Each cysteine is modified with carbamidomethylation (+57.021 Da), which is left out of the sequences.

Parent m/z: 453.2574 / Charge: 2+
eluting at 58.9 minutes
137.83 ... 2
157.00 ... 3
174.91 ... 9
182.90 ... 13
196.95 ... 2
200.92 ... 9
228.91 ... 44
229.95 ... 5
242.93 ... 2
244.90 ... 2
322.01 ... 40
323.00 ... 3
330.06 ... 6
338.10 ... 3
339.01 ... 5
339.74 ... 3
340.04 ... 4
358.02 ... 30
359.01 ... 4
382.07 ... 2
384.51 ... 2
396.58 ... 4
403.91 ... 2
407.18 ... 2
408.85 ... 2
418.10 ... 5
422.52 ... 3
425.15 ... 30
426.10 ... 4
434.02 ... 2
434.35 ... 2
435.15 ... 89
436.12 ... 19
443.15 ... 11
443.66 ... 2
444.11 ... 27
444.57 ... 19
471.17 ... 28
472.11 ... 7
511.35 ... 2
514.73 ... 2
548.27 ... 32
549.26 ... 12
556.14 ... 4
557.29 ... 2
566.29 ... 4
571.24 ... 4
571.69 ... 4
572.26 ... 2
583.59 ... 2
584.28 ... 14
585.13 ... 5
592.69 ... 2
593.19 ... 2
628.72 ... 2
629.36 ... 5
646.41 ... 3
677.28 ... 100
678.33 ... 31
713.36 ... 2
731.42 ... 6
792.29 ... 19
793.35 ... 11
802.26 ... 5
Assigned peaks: 157.00 is y1-H2O, 174.91 is y1, 200.92 is a2, 228.91 is b2, 322.01 is y2, 330.06 is a3, 358.02 is b3, 359.01 is b3 13C, 396.58 is y6^2, 418.10 is y3-NH3, 435.15 is y3, 436.12 is y3 13C, 443.15 is a4, 444.11 is precursor-H2O^2, 471.17 is b4, 472.11 is b4 13C, 548.27 is y4, 549.26 is y4 13C, 566.29 is b5-H2O, 584.28 is b5, 585.13 is b5 13C, 677.28 is y5, 678.33 is y5 13C, 731.42 is b6, 792.29 is y6, 793.35 is y6 13C
Call: LDEIIFR (high, 99%)
Molecular formula: C42H68N10O12
Error: -1.7 ppm
Observed mass: 904.500 Da

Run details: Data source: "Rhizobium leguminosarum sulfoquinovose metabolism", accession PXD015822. The sample comes from Rhizobium cf. leguminosarum. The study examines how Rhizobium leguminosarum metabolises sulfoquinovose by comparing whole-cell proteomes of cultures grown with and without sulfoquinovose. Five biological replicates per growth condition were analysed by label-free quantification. Sample conditions: material: whole cell lysate; treatment: sulfoquinovose. Digestion enzyme: trypsin. Spectra were recorded on LTQ Orbitrap Elite using CID fragmentation. MS2 resolution: low (0.5 m/z tolerance).